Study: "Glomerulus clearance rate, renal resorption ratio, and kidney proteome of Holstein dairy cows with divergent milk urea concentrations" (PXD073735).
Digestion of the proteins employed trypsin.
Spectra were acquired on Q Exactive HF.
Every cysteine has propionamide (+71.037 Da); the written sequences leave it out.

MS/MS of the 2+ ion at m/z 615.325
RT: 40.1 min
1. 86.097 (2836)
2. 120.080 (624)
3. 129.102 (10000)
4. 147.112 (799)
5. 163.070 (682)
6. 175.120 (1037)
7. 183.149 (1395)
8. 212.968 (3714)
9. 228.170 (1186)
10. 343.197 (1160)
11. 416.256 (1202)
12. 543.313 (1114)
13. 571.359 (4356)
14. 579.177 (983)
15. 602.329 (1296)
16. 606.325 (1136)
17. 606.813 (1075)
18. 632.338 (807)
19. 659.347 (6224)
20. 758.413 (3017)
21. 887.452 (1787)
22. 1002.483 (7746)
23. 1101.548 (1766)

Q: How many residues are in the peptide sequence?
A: Number of residues: 12.

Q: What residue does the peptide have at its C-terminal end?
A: R, arginine.

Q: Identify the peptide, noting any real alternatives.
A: KVDEVGGEALGR (0.99)

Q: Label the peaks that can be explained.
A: 175.120 is y1, 416.256 is y4, 602.329 is y6, 659.347 is y7, 758.413 is y8, 887.452 is y9, 1002.483 is y10, 1101.548 is y11, 228.170 is b2, 343.197 is b3, 606.325 is p-H2O²⁺, 606.813 is p-NH3²⁺, 86.097 is imm(L/I)

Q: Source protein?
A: Hemoglobin fetal subunit beta (P02081), residues 18 to 29; number of other genes with the same peptide: 2.

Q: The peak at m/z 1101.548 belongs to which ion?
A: m/z 1101.548 is assigned as y11, that is, the last 11 residues (VDEVGGEALGR), charge 1+.

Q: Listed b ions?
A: b2 and b3.

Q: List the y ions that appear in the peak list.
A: y1, y4, y6, y7, y8, y9, y10 and y11.